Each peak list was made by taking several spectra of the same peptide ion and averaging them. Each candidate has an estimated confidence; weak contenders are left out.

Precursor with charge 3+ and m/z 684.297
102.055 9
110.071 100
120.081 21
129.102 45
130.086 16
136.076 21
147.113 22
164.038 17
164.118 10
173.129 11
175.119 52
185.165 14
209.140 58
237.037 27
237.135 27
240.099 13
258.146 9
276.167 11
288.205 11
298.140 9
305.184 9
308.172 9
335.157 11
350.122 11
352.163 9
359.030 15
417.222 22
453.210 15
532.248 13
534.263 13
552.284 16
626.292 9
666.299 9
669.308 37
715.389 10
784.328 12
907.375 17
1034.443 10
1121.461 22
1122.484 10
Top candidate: HVDTVC(+162.05)ISSYDHDNQR
Confidence: high, 99%
Elemental formula: C83H127N25O34S
Calculated monoisotopic mass: 2049.8698 Da
Bond coverage: 11 of 15
From protein: Xanthine-guanine phosphoribosyltransferase (gpt, P0A9M5)
Protein positions: 54-69
Stretches of unproven order: H1-V2, C6-I7, S9-Y10, N14-Q15
Annotated peaks: imm. H = 110.071, imm. Y = 136.076, y1 = 175.119, a2 = 209.140, b2 = 237.135, y5^2+ = 335.157, b3 = 352.163, y3 = 417.222, b4 = 453.210, y4 = 532.248, b5-H2O = 534.263, b5 = 552.284, y5 = 669.308, y6 = 784.328, y8 = 1034.443, y9 = 1121.461

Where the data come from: The sample derives from Escherichia coli. The fragmentation method was HCD.